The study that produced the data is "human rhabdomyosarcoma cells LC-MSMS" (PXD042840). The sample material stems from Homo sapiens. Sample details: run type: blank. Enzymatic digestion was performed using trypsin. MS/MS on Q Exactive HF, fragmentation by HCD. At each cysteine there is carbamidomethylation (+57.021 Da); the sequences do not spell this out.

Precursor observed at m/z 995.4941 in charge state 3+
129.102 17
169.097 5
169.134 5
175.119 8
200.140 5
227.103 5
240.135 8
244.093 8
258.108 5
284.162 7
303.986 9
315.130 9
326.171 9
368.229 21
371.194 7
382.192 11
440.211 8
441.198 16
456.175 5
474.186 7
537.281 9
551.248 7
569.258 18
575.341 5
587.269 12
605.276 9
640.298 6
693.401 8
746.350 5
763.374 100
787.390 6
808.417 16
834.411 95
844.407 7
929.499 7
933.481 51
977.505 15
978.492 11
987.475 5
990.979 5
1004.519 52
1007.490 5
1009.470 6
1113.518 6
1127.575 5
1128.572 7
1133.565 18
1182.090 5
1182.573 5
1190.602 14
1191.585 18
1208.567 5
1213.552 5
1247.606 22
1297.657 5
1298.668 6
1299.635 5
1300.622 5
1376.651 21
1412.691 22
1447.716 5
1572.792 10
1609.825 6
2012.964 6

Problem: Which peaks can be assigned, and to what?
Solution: 175.12: y1 +R | 537.28: y4 +FTN | 763.37: y6 +PE | 382.19: y6++ | 834.41: y7 +A | 933.48: y8 +V | 1004.52: y9 +A | 1133.57: y10 +E | 1247.61: y11 +N | 1376.65: y12 +E | 1572.79: y14 +PV | 2012.96: y18 | 1190.60: y22++ | 605.28: b6 | 844.41: b9 +PAA | 1297.66: b13 | 1412.69: b14 +D | 990.98: b19++ | 746.35: y6-NH3 | 1182.09: y22-NH3++ | 284.16: b3-H2O | 371.19: b4-H2O | 587.27: b6-H2O | 169.10: internal PA | 200.14: internal AK | 227.10: internal EP | 240.14: internal PAA | 244.09: internal EN | 315.13: internal NEA | 326.17: internal PEV | 368.23: internal PAAK | 441.20: internal PEVD | 569.26: internal PVENE | 640.30: internal PVENEA | 1298.67: b13 isotope

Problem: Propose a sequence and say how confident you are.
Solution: LSTSSEPAAKPEVDPVENEAVAPEFTNR, 0.99

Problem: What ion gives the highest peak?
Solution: At m/z 763.374: y6, corresponding to the last 6 residues (PEFTNR), charge 1+.